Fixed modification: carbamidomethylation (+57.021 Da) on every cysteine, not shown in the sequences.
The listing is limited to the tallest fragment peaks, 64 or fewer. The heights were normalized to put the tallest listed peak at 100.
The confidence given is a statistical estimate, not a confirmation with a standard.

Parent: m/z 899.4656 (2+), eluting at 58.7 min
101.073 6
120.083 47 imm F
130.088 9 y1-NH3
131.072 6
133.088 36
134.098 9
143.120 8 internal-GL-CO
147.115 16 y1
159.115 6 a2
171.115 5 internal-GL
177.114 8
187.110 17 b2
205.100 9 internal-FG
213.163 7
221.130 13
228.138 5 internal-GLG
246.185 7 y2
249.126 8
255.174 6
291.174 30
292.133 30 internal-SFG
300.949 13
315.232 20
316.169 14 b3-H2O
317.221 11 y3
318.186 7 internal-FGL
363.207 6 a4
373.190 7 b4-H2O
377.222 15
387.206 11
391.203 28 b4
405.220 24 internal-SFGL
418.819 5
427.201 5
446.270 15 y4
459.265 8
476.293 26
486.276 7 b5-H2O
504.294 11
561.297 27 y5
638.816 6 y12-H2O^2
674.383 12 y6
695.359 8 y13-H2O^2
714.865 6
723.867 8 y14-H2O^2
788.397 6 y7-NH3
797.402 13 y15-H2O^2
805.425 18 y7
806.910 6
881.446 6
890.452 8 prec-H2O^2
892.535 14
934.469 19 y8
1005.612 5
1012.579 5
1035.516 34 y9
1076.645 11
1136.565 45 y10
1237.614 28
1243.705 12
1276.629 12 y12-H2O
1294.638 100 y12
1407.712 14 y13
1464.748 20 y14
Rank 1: VSFGLGTTTEMIDEAVK
ID confidence: confident, 99%
Modifications: none | Formula: C78H128N18O28S | Error: +16.7 ppm | Intensity explained: 65% | Cleavages seen: 14 of 16 | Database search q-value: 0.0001

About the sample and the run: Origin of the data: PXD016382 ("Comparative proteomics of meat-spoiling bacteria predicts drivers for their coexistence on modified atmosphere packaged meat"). Conditions of this sample: material: bacterial cells; medium: meat simulation medium; time: exponential growth phase. The peptides come from proteins digested with trypsin. MS2 spectra: HCD, acquired on Q Exactive HF-X.